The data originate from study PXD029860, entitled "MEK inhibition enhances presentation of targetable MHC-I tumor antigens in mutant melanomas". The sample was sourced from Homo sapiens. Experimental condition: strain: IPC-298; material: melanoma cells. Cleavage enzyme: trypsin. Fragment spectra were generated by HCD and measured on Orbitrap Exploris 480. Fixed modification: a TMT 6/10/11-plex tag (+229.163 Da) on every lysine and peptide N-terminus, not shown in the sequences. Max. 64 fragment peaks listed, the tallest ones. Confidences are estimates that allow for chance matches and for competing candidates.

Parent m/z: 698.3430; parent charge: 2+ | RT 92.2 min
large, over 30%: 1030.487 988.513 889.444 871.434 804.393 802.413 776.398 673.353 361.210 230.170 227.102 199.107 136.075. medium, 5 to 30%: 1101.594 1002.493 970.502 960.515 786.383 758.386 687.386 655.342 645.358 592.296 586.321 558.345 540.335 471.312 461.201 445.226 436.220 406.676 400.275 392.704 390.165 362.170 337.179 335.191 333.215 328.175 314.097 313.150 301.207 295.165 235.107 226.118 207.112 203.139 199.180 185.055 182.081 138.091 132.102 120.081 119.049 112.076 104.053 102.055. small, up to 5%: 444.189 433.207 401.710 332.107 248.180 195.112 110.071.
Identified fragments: immonium Y at 136.075; b4+ at 673.353; b5+ at 804.393; b1+ at 361.210; b7+ at 1030.487; a5+ at 776.398; cleaved tag at 230.170; int PEY at 390.165; b4-H2O+ at 655.342; b3+ at 586.321; immonium M at 104.053; a4+ at 645.358; b5-H2O+ at 786.383; y2+ at 203.139; a1+ at 333.215; int PQS at 313.150; a7+ at 1002.493; y1+ at 132.102; int PEYA at 461.201; y5+ at 592.296; immonium E at 102.055; int PQSM at 444.189
Match: MPQSMPEYAL - very high
Modified residues: only the fixed ones; Precursor mass error: -4.5 ppm; Protein: Lon protease homolog 2, peroxisomal (LONP2, Q86WA8); Protein positions: 300-309; Termini: one end was not made by the enzyme; Order taken from the database: P2-Q3, P6-E7